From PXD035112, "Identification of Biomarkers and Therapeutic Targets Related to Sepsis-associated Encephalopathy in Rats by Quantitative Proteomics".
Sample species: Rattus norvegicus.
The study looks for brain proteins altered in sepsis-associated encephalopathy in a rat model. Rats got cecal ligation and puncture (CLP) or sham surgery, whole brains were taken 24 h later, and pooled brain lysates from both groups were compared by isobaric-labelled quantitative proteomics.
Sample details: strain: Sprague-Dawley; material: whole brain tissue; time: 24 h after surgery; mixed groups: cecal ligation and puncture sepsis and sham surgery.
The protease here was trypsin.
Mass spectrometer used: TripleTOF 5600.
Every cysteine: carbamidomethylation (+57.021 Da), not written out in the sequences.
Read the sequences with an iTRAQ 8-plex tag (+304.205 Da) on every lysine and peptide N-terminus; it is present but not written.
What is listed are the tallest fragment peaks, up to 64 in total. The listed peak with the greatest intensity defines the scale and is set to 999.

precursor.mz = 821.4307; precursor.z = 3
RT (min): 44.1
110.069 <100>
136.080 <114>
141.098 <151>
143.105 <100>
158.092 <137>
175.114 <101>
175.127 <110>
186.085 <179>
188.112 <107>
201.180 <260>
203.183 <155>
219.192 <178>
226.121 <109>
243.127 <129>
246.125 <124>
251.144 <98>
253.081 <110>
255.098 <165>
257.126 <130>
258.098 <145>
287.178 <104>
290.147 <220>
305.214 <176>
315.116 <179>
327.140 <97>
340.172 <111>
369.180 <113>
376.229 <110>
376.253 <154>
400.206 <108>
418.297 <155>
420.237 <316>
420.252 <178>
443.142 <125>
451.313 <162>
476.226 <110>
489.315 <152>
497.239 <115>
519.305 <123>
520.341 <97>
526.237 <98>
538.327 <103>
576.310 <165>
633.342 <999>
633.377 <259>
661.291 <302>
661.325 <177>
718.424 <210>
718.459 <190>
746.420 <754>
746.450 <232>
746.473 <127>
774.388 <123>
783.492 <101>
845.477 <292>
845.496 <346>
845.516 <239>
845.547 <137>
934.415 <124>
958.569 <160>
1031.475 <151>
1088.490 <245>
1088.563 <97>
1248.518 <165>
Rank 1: DVGGIVLANACGPCIGQWDR
Match confidence: 0.99
Other candidates: n/a
Modified residues: only the fixed ones | Matched intensity: 37% | From protein: Aconitate hydratase, mitochondrial (Aco2, Q9ER34) | Location: 438-457 | Observed mass: 2461.270 Da | Residues whose order the peaks leave open: A8-A10, G16-Q17, D19-R20
Interpreted peaks:
633.342,b4
746.420,b5
845.496,b6
420.237,b1
661.291,y5
1088.490,y9
290.147,y2
1248.518,y10
958.569,b7
1031.475,y8
158.092,y1-17
934.415,y7
519.305,b2
774.388,y6
476.226,y3